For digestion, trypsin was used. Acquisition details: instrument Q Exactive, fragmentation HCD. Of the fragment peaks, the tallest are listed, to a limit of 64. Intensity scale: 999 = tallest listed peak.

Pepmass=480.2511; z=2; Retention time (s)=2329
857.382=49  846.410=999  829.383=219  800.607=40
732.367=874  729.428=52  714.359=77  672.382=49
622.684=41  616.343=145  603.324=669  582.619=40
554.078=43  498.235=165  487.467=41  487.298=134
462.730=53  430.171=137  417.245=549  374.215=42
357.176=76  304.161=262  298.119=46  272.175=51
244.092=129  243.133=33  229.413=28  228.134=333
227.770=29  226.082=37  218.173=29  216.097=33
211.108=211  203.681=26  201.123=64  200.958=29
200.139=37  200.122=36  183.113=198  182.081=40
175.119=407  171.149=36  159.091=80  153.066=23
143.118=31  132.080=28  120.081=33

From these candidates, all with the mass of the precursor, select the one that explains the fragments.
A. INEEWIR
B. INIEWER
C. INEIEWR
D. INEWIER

INEWIER, choice D. The matched b and y ions number 6 for A, 5 for B, 6 for C and 8 for D.

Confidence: 99%
Explained peaks: 159.09 is immonium W, 175.12 is y1, 200.14 is a2, 211.11 is b2-NH3, 216.10 is internal-NE-CO, 226.08 is internal-NE-H2O, 228.13 is b2, 243.13 is internal-IE, 244.09 is internal-NE, 304.16 is y2, 357.18 is b3, 417.25 is y3, 430.17 is internal-NEW, 603.32 is y4, 714.36 is y5-H2O, 732.37 is y5, 829.38 is y6-NH3, 846.41 is y6